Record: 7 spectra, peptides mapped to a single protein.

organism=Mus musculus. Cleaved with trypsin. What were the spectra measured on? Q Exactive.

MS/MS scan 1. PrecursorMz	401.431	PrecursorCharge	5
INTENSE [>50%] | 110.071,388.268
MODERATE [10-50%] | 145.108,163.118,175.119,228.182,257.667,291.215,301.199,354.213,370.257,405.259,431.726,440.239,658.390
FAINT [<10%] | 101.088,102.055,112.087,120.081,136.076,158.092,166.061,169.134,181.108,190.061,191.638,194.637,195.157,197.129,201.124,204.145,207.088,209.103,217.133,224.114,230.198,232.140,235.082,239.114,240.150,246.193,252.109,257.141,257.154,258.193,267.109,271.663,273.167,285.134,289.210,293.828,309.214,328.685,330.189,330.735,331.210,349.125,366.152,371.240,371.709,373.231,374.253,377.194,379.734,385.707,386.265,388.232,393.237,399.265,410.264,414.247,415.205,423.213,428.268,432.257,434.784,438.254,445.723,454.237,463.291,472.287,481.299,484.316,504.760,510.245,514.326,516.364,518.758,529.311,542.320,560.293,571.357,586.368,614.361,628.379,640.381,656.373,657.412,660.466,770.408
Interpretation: (+144.10)-LFHNNHEVAHK(+144.10)PK(+144.10) (prob. 99%)
Assigned peaks: 102.055 immonium E, 110.071 immonium H, 120.081 immonium F, 145.108 whole tag, 181.108 internal AH-CO, 194.637 y2++, 209.103 internal AH, 224.114 internal HN-CO, 230.198 a1, 239.114 internal HE-CO, 252.109 internal HN, 257.141 internal FH-CO, 258.193 b1, 267.109 internal HE, 271.663 b3++, 285.134 internal FH, 291.215 y1, 328.685 b4++, 330.735 y3++, 366.152 internal HNN, 370.257 y2-H2O, 371.240 y2-NH3, 377.194 b5-NH3++, 385.707 b5++, 388.268 y2, 399.265 y4++, 405.259 b2, 410.264 internal HK(+144.10), 434.784 y5++, 445.723 b6-NH3++, 454.237 b6++, 481.299 internal AHK(+144.10), 484.316 y6++, 510.245 b7-NH3++, 514.326 a3, 518.758 b7++, 542.320 b3, 660.466 y3, 770.408 b5

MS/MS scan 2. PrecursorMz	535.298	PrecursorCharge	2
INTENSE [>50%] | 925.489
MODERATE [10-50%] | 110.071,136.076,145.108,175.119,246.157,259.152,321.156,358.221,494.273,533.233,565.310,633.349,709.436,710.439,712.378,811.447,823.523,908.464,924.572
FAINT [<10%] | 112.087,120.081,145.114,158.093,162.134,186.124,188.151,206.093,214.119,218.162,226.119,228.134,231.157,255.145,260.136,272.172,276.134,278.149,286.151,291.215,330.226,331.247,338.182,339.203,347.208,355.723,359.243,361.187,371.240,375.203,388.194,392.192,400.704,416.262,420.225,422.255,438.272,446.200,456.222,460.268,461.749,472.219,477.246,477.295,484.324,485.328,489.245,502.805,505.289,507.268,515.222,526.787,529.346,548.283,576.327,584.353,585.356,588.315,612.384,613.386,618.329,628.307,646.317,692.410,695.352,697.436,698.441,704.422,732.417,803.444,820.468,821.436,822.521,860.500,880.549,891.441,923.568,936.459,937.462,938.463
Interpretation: (+144.10)-NVFAGVYR (prob. 99%)
Assigned peaks: 112.087 immonium R-NH3, 120.081 immonium F, 136.076 immonium Y, 145.108 whole tag, 158.093 y1-NH3, 175.119 y1, 228.134 internal AGV, 231.157 a1, 259.152 b1, 276.134 internal FAG, 321.156 y2-NH3, 330.226 a2, 338.182 y2, 358.221 b2, 375.203 internal VFAG, 420.225 y3-NH3, 477.246 y4-NH3, 477.295 a3, 494.273 y4, 505.289 b3, 526.787 p-NH3++, 548.283 y5-NH3, 565.310 y5, 576.327 b4, 633.349 b5, 695.352 y6-NH3, 704.422 a6, 712.378 y6, 732.417 b6, 811.447 y7

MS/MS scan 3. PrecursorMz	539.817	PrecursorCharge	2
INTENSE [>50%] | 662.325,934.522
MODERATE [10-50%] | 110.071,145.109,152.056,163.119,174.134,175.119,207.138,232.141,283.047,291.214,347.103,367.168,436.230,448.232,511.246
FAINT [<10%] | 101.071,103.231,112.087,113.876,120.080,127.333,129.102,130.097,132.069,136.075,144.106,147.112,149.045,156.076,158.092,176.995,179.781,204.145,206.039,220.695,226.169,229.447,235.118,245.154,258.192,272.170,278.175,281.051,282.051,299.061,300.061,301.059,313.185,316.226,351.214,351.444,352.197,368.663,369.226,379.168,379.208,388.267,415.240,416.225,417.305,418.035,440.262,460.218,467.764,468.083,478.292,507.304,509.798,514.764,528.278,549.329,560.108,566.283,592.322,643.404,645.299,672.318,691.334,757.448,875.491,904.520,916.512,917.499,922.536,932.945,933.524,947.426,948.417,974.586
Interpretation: (+144.10)-K(+144.10)PEGGFR (prob. 90%)
Assigned peaks: 112.087 immonium R-NH3, 120.080 immonium F, 145.109 whole tag, 158.092 y1-NH3, 175.119 y1, 379.208 y3, 417.305 b1, 436.230 y4, 643.404 b3, 645.299 y6-NH3, 662.325 y6, 757.448 b5, 904.520 b6

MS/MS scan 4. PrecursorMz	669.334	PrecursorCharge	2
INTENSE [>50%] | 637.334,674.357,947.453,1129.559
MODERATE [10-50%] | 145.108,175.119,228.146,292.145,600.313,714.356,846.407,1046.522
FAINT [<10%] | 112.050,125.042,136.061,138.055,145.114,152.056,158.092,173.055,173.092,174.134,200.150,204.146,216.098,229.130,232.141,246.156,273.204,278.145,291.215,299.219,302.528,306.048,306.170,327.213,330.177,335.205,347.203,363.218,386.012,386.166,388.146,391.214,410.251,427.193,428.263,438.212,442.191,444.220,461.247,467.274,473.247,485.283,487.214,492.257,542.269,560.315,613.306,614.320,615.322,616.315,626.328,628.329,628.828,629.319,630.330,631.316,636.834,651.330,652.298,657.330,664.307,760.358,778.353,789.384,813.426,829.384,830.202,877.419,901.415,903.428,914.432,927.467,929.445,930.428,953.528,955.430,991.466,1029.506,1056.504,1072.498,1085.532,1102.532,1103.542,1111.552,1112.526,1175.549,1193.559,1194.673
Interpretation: (+144.10)-M(+15.99)VTGDNVNTAR (prob. 99%)
Assigned peaks: 145.108 whole tag, 158.092 y1-NH3, 173.055 internal GD, 173.092 internal TA, 175.119 y1, 216.098 internal NT, 228.146 y2-H2O, 229.130 y2-NH3, 246.156 y2, 292.145 b1, 327.213 b2-CH4SO, 330.177 y3-NH3, 347.203 y3, 363.218 a2, 386.166 internal GDNV, 388.146 internal TGDN, 391.214 b2, 428.263 b3-CH4SO, 444.220 y4-NH3, 461.247 y4, 485.283 b4-CH4SO, 492.257 b3, 560.315 y5, 600.313 b5-CH4SO, 637.334 p-CH4SO++, 657.330 y6-NH3, 664.307 b5, 674.357 y6, 714.356 b6-CH4SO, 778.353 b6, 789.384 y7, 813.426 b7-CH4SO, 829.384 y8-NH3, 846.407 y8, 877.419 b7, 927.467 b8-CH4SO, 929.445 y9-H2O, 930.428 y9-NH3, 947.453 y9, 991.466 b8, 1046.522 y10

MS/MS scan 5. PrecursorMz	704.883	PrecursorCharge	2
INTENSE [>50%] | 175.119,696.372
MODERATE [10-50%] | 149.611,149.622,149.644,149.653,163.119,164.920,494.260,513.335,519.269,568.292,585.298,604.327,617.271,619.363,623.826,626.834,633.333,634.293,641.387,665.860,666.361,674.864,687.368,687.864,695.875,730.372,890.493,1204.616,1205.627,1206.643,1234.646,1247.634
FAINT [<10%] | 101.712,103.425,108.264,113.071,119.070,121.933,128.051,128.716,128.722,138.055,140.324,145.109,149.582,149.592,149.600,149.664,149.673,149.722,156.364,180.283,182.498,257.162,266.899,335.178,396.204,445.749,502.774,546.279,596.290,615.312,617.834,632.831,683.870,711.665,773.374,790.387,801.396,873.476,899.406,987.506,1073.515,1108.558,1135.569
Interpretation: (+144.10)-SK(+144.10)DRDNMVR (prob. 98%)
Assigned peaks: 145.109 whole tag, 175.119 y1, 257.162 y2-NH3, 445.749 b5++, 494.260 b6-NH3++, 502.774 b6++, 519.269 y4, 568.292 b7++, 617.271 y5-NH3, 617.834 b8++, 619.363 b3, 634.293 y5, 695.875 p-H2O++, 696.372 p-NH3++, 773.374 y6-NH3, 790.387 y6, 873.476 b5-NH3, 890.493 b5, 987.506 b6-NH3, 1135.569 b7, 1206.643 a8, 1234.646 b8

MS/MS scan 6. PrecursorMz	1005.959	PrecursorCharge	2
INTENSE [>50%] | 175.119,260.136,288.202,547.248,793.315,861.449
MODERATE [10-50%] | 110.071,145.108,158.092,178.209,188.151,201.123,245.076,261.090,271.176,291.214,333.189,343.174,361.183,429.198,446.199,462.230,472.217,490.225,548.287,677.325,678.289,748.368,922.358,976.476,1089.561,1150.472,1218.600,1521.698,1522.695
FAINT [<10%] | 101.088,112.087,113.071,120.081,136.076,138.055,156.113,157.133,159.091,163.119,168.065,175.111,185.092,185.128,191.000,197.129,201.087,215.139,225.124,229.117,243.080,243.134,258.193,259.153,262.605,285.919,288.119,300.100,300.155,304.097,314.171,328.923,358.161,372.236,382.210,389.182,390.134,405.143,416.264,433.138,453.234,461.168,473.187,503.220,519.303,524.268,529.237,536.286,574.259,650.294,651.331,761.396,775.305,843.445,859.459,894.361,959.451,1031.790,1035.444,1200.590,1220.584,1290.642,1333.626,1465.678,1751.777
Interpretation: (+144.10)-DTEGMDEIDLAEMELR (prob. 99%)
Assigned peaks: 112.087 immonium R-NH3, 145.108 whole tag, 157.133 internal LA-CO, 158.092 y1-NH3, 175.119 y1, 185.128 internal LA, 201.087 internal AE, 201.123 internal ID-CO, 215.139 internal EI-CO, 225.124 internal EI-H2O, 229.117 internal ID, 243.080 internal EM-H2O, 243.134 internal EI, 245.076 internal DE, 260.136 b1, 261.090 internal EM, 271.176 y2-NH3, 288.119 internal TEG, 288.202 y2, 300.155 internal DLA, 304.097 internal GMD, 314.171 internal LAE, 333.189 a2, 343.174 b2-H2O, 358.161 internal DEI, 361.183 b2, 390.134 internal EME, 429.198 internal DLAE, 433.138 internal EGMD, 461.168 internal AEME, 462.230 a3, 472.217 b3-H2O, 473.187 internal DEID, 490.225 b3, 503.220 internal EMEL, 529.237 b4-H2O, 536.286 y9-H2O++, 547.248 b4, 548.287 y4, 650.294 a5, 677.325 y5, 678.289 b5, 748.368 y6, 775.305 b6-H2O, 793.315 b6, 843.445 y7-H2O, 861.449 y7, 894.361 a7, 922.358 b7, 959.451 y8-NH3, 976.476 y8, 1035.444 b8, 1089.561 y9, 1150.472 b9, 1200.590 y10-H2O, 1218.600 y10, 1333.626 y11, 1521.698 y13, 1522.695 y13 isotope, 1751.777 y15

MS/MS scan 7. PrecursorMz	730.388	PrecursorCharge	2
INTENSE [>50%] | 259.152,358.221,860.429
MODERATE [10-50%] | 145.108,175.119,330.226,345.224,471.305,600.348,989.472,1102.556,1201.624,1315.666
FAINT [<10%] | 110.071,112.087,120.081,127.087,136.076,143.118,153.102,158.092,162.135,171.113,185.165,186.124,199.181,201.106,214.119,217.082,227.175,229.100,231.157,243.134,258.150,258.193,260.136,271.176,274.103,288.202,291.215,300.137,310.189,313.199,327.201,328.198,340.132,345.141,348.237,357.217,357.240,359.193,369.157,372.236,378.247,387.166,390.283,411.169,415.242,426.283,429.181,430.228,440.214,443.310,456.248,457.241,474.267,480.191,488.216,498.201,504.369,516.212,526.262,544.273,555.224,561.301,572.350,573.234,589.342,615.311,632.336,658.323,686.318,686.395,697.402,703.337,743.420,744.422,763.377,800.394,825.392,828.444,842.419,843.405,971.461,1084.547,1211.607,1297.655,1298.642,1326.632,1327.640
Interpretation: (+144.10)-NVIEPMASEGLR (prob. 99%)
Assigned peaks: 112.087 immonium R-NH3, 143.118 internal GL-CO, 145.108 whole tag, 158.092 y1-NH3, 171.113 internal GL, 175.119 y1, 201.106 internal PM-CO, 217.082 internal SE, 229.100 internal PM, 231.157 a1, 243.134 internal IE, 259.152 b1, 271.176 y2-NH3, 274.103 internal SEG, 288.202 y2, 300.137 internal PMA, 328.198 y3-NH3, 330.226 a2, 345.141 internal ASEG, 345.224 y3, 358.221 b2, 429.181 internal EPMA, 443.310 a3, 457.241 y4-NH3, 471.305 b3, 474.267 y4, 516.212 internal PMASE, 544.273 y5-NH3, 561.301 y5, 572.350 a4, 573.234 internal PMASEG, 600.348 b4, 615.311 y6-NH3, 632.336 y6, 697.402 b5, 763.377 y7, 828.444 b6, 842.419 y8-H2O, 843.405 y8-NH3, 860.429 y8, 971.461 y9-H2O, 989.472 y9, 1084.547 y10-H2O, 1102.556 y10, 1201.624 y11

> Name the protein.
Plasma membrane calcium-transporting ATPase 4 (Atp2b4, Q6Q477).

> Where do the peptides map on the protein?
KPEGGFR (582-588), SKDRDNMVR (617-625), NVIEPMASEGLR (626-637), MVTGDNVNTAR (695-705), NVFAGVYR (987-994), DTEGMDEIDLAEMELR (1073-1088), LFHNNHEVAHKPK (1110-1122).

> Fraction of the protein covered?
76 of its 1205 residues (6%).